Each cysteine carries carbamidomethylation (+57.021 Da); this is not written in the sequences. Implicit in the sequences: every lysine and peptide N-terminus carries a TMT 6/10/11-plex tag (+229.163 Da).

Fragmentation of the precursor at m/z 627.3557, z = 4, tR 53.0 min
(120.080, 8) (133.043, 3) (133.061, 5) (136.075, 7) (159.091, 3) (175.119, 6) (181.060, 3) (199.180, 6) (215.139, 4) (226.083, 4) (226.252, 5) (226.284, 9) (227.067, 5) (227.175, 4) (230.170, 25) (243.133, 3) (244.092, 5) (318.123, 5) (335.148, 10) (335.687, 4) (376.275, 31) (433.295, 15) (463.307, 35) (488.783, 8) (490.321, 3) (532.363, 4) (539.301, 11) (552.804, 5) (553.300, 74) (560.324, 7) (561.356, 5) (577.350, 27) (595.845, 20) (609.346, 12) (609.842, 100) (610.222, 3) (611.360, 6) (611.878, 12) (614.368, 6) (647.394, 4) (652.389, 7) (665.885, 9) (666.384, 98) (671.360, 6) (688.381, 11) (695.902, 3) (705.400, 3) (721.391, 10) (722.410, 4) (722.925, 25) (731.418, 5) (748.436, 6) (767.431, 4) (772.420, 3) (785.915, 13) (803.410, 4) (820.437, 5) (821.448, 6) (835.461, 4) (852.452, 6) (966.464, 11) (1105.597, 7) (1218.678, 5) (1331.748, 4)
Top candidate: KMEEEILLLEDQNSK, very strong, 99%
Formula: C101[13C]12H191N22[15N]3O35S
Monoisotopic mass: 2505.3969 Da
Backbone bonds with an ion: 9 of 14
Source protein: Myosin-10 (MYH10, P35580)
Protein positions: 982-996
Species: Homo sapiens
Residues the ladder does not order: K1-E4, L9-E10, D11-Q12
Peaks accounted for: 376.275 (y1 +K) | 463.307 (y2 +S) | 577.350 (y3 +N) | 820.437 (y5 +DQ) | 488.783 (b4 2+) | 1105.597 (b5 +E) | 553.300 (b5 2+) | 1218.678 (b6 +I) | 609.842 (b6 2+) | 666.384 (b7 2+ +L) | 722.925 (b8 2+ +L) | 560.324 (y3-NH3) | 688.381 (y4-NH3) | 803.410 (y5-NH3) | 821.448 (y12-H2O 2+) | 199.180 (IL-CO internal) | 215.139 (EI-CO internal) | 227.175 (IL internal) | 243.133 (EI internal) | 244.092 (DQ internal) | 230.170 (tag ion)

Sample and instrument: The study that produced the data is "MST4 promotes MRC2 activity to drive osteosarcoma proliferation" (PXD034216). Sampled organism(s): Homo sapiens. Sample details: strain: SaOS-2; material: osteosarcoma cells; tmt mix: MST4 overexpression and empty vector control, three replicates each. Proteins were cut into peptides with trypsin. Fragmentation by HCD; spectra measured on Orbitrap Fusion.